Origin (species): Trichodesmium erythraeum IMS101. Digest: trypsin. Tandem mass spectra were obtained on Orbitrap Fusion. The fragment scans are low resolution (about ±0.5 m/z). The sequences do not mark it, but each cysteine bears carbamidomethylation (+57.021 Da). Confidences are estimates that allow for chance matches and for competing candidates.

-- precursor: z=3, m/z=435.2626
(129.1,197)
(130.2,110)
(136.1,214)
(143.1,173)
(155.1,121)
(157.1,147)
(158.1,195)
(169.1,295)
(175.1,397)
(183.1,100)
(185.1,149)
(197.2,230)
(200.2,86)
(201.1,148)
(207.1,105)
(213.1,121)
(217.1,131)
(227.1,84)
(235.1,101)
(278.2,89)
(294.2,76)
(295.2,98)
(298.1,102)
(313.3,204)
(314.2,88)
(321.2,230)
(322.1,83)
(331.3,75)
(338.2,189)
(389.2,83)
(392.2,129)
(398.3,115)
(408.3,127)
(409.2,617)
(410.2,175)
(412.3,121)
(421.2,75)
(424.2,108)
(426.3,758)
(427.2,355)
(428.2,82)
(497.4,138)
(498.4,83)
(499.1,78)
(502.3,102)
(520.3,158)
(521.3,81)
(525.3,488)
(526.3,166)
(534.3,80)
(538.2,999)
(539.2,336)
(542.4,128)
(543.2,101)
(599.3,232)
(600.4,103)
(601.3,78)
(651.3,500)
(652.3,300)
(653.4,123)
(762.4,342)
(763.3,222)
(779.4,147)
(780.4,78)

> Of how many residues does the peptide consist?
It has 11 residues.

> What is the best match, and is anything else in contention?
KALLVQLEAYR
Est. probability: 99%

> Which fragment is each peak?
136.1 = Y immonium, 157.1 = y1-H2O or b3^2, 158.1 = y1-NH3, 175.1 = y1, 183.1 = b2-NH3, 200.2 = b2, 295.2 = b3-H2O, 313.3 = b3, 321.2 = y2-NH3, 338.2 = y2, 392.2 = y3-NH3, 398.3 = a4, 408.3 = b4-H2O, 409.2 = y3, 410.2 = y3 13C, 426.3 = b4, 520.3 = y4-H2O, 525.3 = b5, 526.3 = b5 13C, 538.2 = y4, 539.2 = y4 13C, 651.3 = y5, 779.4 = y6, 780.4 = y6 13C